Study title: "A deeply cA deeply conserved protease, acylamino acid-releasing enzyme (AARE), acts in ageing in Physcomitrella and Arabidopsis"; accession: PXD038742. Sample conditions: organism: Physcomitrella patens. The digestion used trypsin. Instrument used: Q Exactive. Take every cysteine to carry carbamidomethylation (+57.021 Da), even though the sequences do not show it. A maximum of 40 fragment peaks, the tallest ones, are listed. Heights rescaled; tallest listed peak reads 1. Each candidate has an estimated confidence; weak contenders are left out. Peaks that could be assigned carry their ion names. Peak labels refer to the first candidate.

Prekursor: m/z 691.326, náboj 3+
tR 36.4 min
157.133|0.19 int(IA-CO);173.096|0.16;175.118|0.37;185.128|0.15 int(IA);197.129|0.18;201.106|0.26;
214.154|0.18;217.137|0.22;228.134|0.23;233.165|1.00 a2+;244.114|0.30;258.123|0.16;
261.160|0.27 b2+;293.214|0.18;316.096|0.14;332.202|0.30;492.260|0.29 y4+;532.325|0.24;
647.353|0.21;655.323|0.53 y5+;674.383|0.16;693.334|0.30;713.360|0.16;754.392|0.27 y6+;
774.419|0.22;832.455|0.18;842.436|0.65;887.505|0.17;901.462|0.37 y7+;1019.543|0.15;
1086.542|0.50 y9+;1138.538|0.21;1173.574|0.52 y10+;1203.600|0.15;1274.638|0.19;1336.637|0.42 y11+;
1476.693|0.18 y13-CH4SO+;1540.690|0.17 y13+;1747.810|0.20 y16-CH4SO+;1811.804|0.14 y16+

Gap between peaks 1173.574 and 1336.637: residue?
Measured gap 163.063 versus residue mass 163.063: a match to tyrosine (Y).

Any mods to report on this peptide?
Yes. To report: oxidation on M7.

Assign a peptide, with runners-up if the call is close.
FIAAEGM[Oxidation]YSGQFVYCGKK
How sure: very high, 99%

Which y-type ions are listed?
y4, y5, y6, y7, y9, y10, y11, y13 and y16.

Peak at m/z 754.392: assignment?
At m/z 754.392 the ion is y6+, which denotes the last 6 residues (VYCGKK), charge 1+.